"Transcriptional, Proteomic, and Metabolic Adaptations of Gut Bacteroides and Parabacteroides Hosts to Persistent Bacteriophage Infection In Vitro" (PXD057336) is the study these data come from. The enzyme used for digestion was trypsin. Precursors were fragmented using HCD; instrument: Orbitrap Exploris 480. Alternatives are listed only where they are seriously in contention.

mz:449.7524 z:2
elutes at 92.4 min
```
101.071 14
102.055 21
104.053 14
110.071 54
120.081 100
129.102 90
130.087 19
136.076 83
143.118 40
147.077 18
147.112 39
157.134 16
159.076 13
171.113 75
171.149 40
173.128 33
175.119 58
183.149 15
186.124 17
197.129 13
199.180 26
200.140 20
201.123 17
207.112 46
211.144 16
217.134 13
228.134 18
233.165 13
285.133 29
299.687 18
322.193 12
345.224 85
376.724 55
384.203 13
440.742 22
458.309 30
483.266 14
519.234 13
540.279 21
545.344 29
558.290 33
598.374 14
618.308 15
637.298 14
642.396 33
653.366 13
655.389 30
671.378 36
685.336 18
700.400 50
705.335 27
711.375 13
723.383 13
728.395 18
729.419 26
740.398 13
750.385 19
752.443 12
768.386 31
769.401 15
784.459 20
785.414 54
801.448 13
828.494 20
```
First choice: LNGLKEGAP
Match probability: 50%
Close rivals: none found
Identified fragments:
mz,ion
102.055,imm(E)
200.140,a2
228.134,b2
384.203,y8-H2O++
440.742,p-H2O++
483.266,y5-H2O
653.366,y7-H2O
655.389,b6
671.378,y7
768.386,y8-NH3
785.414,y8